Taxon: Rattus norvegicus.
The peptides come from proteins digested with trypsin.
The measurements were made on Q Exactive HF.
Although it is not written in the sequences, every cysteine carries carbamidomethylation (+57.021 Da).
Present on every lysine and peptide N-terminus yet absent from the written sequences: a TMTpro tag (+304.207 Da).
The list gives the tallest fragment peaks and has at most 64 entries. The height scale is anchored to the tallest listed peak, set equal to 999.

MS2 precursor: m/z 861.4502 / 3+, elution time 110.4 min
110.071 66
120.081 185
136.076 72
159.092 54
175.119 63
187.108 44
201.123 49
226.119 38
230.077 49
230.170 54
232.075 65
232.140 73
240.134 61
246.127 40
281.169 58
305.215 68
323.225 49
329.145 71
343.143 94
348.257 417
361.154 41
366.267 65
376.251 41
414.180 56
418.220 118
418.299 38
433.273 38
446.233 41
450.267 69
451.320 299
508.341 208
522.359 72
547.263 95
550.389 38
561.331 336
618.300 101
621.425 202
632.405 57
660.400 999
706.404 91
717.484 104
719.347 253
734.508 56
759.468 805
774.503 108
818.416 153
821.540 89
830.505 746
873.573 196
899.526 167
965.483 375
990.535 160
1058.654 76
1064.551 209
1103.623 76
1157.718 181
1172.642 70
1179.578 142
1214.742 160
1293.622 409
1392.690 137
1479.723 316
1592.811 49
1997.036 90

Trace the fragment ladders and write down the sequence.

At charge 3+, a precursor m/z of 861.4502 gives a neutral mass of 2581.329 Da.

y series, C-terminal residue first, counted from water plus a proton (19.018):
y1 175.119: +156.101 = R
y2 232.140: +57.021 = G
y3 418.220: +186.080 = W
y4 547.263: +129.043 = E
y5 618.300: +71.037 = A
y6 719.347: +101.047 = T
y7 818.416: +99.069 = V
y8 965.483: +147.067 = F
y9 1064.551: +99.068 = V
y10 1179.578: +115.027 = D
y11 1293.622: +114.044 = N
y12 1392.690: +99.068 = V
y13 1479.723: +87.033 = S
y14 1592.811: +113.088 = L/I
Delta (MH+ - last y): 989.53 = residues left unassigned

b series | from N-terminus | start H+ (1.007):
b? 433.273: +432.266 = a gap, perhaps Q, or A + G, after taking off the terminal +304.21
b? 561.331: +128.058 = Q
b? 660.400: +99.069 = V
b? 759.468: +99.068 = V
b? 830.505: +71.037 = A
b? 990.535: +160.030 = C(+57.02)
b? 1103.623: +113.088 = L/I

Reading, N- to C-terminus: [gap 432.266]QVVACLSVNDVFVTAEWGR (unresolved stretches are given as masses). I and L are not distinguished.

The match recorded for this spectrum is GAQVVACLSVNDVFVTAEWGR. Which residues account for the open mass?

432.266: [TMTpro]-GA, 432.266 by calculation
Calculated mass 2581.328 Da; observed 2581.329 Da.

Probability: 98%
Annotated peaks:
y1 +R	175.119
y2 +G	232.140
y3 +W	418.220
y4 +E	547.263
y5 +A	618.300
y6 +T	719.347
y7 +V	818.416
y8 +F	965.483
y9 +V	1064.551
y10 +D	1179.578
y11 +N	1293.622
y12 +V	1392.690
y13 +S	1479.723
y14 +L	1592.811
b2 +GA	433.273
b3 +Q	561.331
b4 +V	660.400
b5 +V	759.468
b6 +A	830.505
b7 +C	990.535
b8 +L	1103.623
b9-18	1172.642
a4	632.405
internal SV	187.108
internal LS	201.123
internal ND	230.077
internal AC	232.075
internal VND	329.145
internal CLS-18	343.143
internal CLS	361.154
Imm-F	120.081
Imm-W	159.092
cleaved tag	305.215